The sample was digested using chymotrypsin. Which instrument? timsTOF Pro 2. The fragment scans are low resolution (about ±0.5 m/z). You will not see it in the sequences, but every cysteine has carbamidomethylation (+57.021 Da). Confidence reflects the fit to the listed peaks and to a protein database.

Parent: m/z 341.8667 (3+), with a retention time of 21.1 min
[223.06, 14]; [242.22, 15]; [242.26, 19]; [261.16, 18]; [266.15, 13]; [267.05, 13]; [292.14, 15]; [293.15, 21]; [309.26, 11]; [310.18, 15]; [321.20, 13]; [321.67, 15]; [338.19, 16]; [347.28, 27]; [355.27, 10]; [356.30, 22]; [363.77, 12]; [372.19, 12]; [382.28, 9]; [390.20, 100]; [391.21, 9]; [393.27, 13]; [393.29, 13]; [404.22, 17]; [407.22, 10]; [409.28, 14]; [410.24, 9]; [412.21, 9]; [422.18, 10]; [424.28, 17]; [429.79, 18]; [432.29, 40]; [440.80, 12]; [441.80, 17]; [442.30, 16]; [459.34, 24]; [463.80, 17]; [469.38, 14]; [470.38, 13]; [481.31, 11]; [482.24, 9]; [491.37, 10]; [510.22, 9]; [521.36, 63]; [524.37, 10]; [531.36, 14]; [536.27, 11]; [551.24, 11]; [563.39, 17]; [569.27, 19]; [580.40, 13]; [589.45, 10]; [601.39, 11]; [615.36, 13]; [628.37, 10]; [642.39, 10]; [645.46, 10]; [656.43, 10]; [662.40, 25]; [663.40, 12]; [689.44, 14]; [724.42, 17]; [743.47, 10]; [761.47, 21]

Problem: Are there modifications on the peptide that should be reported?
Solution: None to report.

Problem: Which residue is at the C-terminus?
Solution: Phenylalanine, written F.

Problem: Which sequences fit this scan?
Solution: PYEIKKVF, 99%

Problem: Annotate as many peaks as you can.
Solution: 390.20 is b3 | 521.36 is y4 | 261.16 is b2 or y4++ | 429.79 is b7++ | 463.80 is y7++ | 393.27 is y3 | 382.28 is y6++ | 391.21 is b3 M+1

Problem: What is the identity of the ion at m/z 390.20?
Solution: The ion at m/z 390.20 is b3, corresponding to the first 3 residues (PYE), charge 1+.

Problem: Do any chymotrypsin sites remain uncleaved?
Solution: 1, namely after Y2.

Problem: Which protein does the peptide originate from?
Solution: WD repeat-containing protein 1 (WDR1, O75083), residues 2 to 9.

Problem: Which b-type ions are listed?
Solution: b3 and b7.